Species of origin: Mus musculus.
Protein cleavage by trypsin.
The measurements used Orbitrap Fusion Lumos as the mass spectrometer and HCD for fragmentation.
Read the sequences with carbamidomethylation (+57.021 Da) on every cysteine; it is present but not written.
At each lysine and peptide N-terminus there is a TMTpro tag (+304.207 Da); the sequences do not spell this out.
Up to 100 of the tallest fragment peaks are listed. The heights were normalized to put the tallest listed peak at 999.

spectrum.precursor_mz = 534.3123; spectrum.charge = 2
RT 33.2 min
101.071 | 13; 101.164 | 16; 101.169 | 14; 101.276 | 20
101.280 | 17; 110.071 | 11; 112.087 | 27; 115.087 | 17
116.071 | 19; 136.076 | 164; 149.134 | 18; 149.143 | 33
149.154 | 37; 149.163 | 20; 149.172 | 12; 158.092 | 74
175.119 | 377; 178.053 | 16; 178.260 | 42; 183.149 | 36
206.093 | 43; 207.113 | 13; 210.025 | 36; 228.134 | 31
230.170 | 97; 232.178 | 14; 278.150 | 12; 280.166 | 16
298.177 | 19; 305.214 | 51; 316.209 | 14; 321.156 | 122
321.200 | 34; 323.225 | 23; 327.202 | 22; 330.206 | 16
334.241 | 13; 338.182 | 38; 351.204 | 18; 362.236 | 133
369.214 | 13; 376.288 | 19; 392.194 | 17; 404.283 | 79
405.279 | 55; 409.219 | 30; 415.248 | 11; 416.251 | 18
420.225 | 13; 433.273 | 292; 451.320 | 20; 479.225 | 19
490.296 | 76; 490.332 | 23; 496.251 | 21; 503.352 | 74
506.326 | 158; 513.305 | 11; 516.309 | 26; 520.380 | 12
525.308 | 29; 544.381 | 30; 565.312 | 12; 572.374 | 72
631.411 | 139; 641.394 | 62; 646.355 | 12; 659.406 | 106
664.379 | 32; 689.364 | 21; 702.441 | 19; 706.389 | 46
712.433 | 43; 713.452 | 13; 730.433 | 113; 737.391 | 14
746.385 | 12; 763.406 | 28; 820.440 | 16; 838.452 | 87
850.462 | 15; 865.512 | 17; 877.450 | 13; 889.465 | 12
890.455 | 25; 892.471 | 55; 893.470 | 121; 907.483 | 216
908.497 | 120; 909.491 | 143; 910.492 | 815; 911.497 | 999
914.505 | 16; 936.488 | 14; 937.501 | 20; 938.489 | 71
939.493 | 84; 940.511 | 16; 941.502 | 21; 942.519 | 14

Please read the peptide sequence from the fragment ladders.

The precursor sits at m/z 534.3123 with charge 2+, so the neutral mass is 1066.610 Da.

y series, C-terminal end first, starting from the mass of water plus a proton (19.018):
y1 175.119: +156.101 = R
y2 338.182: +163.063 = Y
y3 409.219: +71.037 = A
y4 496.251: +87.032 = S
y6 706.389: +210.138 = a gap (could be L/I + P, in either order)
Intact peptide (MH+) less the final y ion: 361.23 = G with the terminal +304.21

b ladder (N-terminus first), start = proton (1.007):
b1 362.236: +361.229 = G with the terminal +304.21
b3 572.374: +210.138 = a gap (could be L/I + P, in either order)
b4 659.406: +87.032 = S
Remainder from the last b ion to MH+ minus water: 390.20 = an unread stretch

Putting the steps together: G[210.138 Da]SAYR. This is not a full sequence.

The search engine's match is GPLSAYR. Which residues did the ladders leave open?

210.138 Da is PL, whose residues add up to 210.137.
The peptide's calculated mass is 1066.610 Da.

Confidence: 0.99
Assignments: imm R-NH3 at 112.087, imm Y at 136.076, y_1-NH3 at 158.092, y_1 at 175.119, int(PLS-H2O) at 280.166, int(PLS) at 298.177, intact tag at 305.214, y_2-NH3 at 321.156, a_1 at 334.241, y_2 at 338.182, b_1 at 362.236, int(PLSA) at 369.214, y_3-NH3 at 392.194, y_3 at 409.219, y_4-NH3 at 479.225, y_4 at 496.251, p-H2O^2 at 525.308, a_3 at 544.381, b_3 at 572.374, a_4 at 631.411, b_4-H2O at 641.394, b_4 at 659.406, y_6-NH3 at 689.364, y_6 at 706.389, b_5-H2O at 712.433